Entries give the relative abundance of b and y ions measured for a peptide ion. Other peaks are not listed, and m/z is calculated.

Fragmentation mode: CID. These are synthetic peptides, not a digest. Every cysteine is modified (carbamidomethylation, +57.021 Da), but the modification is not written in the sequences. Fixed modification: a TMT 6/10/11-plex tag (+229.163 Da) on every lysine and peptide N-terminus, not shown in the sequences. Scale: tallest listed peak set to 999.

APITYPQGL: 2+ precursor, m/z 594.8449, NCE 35
301.207	20	b1
317.182	50	y3
414.235	849	y4
511.344	100	b3
577.298	140	y5
612.392	110	b4
678.346	80	y6
775.455	999	b5
888.483	20	y8
1000.567	20	b7
1057.588	10	b8

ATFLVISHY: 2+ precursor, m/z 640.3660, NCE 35
301.207	140	b1
309.666	10	y5++
319.140	350	y2
402.255	30	b2
406.172	330	y3
519.256	180	y4
549.323	480	b3
618.325	80	y5
662.407	430	b4
731.409	20	y6
761.476	969	b5
874.560	999	b6
878.477	10	y7
961.592	989	b7
979.525	30	y8

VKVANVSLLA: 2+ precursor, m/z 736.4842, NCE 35
485.826	70	b5++
535.360	150	b6++
578.876	390	b7++
635.418	899	b8++
686.497	10	b2
691.960	999	b9++
856.602	10	b4
970.645	10	b5
1069.713	30	b6
1143.730	10	y9
1156.745	20	b7
1269.829	10	b8